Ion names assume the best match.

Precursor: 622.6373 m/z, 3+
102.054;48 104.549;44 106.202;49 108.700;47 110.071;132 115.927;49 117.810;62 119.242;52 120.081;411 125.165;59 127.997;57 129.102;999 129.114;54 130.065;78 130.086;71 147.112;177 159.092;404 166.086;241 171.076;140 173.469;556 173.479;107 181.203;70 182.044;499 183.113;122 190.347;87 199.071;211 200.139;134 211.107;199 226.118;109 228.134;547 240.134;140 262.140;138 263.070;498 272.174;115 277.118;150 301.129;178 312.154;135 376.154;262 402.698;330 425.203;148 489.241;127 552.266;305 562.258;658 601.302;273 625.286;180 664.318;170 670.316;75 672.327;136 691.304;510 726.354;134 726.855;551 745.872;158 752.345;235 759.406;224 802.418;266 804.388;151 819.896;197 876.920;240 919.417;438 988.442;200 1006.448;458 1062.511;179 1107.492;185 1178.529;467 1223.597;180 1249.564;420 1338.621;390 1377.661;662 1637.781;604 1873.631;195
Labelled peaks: 147.112 = y1, 262.140 = y2, 425.203 = y3, 562.258 = y4, 691.304 = y5, 804.388 = y6, 402.698 = y6^2, 919.417 = y7, 1006.448 = y8, 1107.492 = y9, 1178.529 = y10, 1249.564 = y11, 625.286 = y11^2, 1377.661 = y12, 745.872 = y13^2, 802.418 = y14^2, 263.070 = b2, 376.154 = b3, 489.241 = b4, 759.406 = b7, 1062.511 = b10, 129.102 = y1-H2O, 130.086 = y1-NH3, 988.442 = y8-H2O, 199.071 = b2-CH4SO, 312.154 = b3-CH4SO, 601.302 = precursor-CH4SO^3, 200.139 = int. KA, 301.129 = int. HY, 102.054 = immonium E, 110.071 = immonium H
Likeliest peptide: DM[+15.9949]LIKAATSDLEHYDK - 99%
Elemental formula: C80H128N20O29S | Share of listed intensity explained: 53% | Cleavages seen: 14 of 15 | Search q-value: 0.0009 | From protein: Nucleobindin-2 (NUCB2, P80303) | Precursor neutral mass: 1864.890 Da

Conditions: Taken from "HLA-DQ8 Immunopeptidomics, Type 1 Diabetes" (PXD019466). The sample material stems from Homo sapiens. Sample conditions: material: B lymphoblastoid cells (EBV-transformed), HLA-DQ8 immunopurified peptides; extract: anti-HLA-DQ immunoaffinity, acid elution. Protease treatment was omitted before the peptides were measured. Tandem mass spectra were obtained on Orbitrap Fusion.